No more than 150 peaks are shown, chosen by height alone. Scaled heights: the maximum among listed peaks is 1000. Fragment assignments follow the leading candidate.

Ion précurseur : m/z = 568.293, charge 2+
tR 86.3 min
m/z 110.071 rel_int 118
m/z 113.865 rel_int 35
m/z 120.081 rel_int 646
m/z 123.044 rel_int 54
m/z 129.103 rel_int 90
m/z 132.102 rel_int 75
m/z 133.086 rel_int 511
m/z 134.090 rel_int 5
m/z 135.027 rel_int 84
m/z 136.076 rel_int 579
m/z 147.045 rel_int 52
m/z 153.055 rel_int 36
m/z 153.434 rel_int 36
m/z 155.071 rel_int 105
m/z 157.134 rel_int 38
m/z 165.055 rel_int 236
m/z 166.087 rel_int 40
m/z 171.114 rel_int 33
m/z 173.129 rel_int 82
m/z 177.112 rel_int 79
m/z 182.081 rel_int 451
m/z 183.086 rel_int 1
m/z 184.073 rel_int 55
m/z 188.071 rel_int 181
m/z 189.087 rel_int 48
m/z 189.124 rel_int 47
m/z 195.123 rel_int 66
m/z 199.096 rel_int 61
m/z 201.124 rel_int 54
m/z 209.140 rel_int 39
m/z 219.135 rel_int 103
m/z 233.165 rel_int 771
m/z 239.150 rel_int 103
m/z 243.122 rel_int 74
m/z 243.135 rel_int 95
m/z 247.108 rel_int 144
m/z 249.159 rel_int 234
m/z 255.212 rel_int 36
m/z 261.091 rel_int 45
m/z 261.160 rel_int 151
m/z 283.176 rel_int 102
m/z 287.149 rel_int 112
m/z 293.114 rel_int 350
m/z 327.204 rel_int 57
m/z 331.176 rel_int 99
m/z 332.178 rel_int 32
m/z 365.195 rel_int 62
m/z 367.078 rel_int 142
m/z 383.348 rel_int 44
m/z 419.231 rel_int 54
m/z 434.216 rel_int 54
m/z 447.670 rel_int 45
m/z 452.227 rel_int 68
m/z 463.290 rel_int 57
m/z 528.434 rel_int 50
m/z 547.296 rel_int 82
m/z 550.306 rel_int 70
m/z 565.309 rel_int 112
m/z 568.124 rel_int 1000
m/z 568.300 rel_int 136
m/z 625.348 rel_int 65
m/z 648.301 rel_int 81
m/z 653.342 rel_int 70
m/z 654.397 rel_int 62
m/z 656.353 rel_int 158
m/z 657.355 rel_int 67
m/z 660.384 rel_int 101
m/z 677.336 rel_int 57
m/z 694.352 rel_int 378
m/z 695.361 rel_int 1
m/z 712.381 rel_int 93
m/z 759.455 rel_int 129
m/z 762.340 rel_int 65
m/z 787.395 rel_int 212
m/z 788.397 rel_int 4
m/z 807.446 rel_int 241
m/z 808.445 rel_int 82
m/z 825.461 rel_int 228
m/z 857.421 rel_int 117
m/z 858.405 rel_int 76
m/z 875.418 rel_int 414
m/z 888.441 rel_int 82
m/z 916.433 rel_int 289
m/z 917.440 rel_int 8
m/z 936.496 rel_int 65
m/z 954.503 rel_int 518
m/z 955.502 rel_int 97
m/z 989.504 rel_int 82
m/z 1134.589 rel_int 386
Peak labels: 182.081 y1+, 648.301 y5+, 762.340 y6+, 875.418 y7+, 261.160 b2+, 625.348 b5+, 712.381 b6+, 825.461 b7+, 954.503 b8+, 293.114 y2-H2O+, 857.421 y7-H2O+, 858.405 y7-NH3+, 807.446 b7-H2O+, 936.496 b8-H2O+, 233.165 a2+, 173.129 int(SL-CO), 201.124 int(SL), 243.135 int(LE), 365.195 int(LNH), 452.227 int(LNHS), 110.071 imm H, 120.081 imm F, 136.076 imm Y, 183.086 y1+ isotope, 808.445 b7-H2O+ isotope, 955.502 b8+ isotope
Candidate: FLLNHSLEY (near certain)
Mods: none
Elemental formula: C54H78N12O15
Matched intensity: 44%
Backbone bonds with an ion: 7 of 8
Organism: Homo sapiens
Neutral mass: 1134.571 Da
Stretches of unproven order: F1-L2

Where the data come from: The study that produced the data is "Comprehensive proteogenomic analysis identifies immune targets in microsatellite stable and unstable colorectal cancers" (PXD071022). The sample derives from Homo sapiens. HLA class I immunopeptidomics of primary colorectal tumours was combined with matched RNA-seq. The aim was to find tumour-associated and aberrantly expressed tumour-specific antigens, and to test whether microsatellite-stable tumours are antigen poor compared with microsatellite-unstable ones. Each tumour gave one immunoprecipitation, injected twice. The sample: material: primary tumor tissue (colon); clinical group: mucinous adenocarcinoma; extract: HLA class I peptides (W6/32 immunoprecipitation). There was no protease digestion in this experiment. Note that the instrument was Orbitrap Ascend.